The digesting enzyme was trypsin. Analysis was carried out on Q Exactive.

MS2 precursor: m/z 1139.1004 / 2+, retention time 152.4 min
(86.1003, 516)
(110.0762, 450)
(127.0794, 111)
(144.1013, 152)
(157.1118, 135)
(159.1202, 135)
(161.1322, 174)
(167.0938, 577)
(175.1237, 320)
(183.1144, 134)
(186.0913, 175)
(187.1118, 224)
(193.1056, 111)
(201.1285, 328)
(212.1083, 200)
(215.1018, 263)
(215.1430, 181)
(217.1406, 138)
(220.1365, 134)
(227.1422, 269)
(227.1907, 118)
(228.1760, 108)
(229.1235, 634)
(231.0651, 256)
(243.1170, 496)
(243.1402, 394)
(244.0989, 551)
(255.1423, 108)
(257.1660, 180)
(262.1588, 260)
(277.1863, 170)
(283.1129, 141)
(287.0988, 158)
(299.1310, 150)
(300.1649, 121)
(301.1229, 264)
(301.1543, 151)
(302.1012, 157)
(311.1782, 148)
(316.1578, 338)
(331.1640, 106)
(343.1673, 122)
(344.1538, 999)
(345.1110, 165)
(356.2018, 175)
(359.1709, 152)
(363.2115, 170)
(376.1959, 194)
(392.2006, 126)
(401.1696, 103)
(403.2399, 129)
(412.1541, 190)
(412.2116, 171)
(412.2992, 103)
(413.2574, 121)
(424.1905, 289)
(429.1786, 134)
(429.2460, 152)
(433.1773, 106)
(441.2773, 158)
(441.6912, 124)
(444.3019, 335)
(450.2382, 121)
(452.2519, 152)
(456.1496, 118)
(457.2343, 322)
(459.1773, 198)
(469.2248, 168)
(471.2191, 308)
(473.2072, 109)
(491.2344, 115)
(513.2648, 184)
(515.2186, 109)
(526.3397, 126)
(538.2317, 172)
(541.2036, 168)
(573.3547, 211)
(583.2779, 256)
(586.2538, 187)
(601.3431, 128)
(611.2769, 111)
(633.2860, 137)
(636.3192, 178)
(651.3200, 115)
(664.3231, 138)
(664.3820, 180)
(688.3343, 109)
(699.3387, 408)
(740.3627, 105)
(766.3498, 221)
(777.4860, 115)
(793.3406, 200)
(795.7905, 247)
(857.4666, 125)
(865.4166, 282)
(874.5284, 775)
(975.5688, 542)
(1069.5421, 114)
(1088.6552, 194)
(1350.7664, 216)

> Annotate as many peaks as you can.
86.10 [immonium L/I], 157.11 [y1-H2O], 175.12 [y1], 201.13 [a2], 229.12 [b2], 243.12 [GNA internal], 257.17 [y2-NH3], 300.16 [AID internal], 316.16 [a3], 344.15 [b3], 356.20 [IGNA internal], 376.20 [DFL internal], 401.17 [DDIG internal], 429.25 [a4], 444.30 [y4], 457.23 [b4], 601.34 [PLGYGI internal], 611.28 [b6-NH3], 664.38 [y6], 699.34 [b7], 777.49 [y7], 857.47 [y8-NH3], 874.53 [y8], 975.57 [y9], 1088.66 [y10], 1350.77 [y12]

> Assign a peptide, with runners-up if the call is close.
IDDIGNAIDDFLTPLGYGIVR (confidence 99%)

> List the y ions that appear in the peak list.
y1, y4, y6, y7, y8, y9, y10 and y12.

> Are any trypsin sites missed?
Count: 0.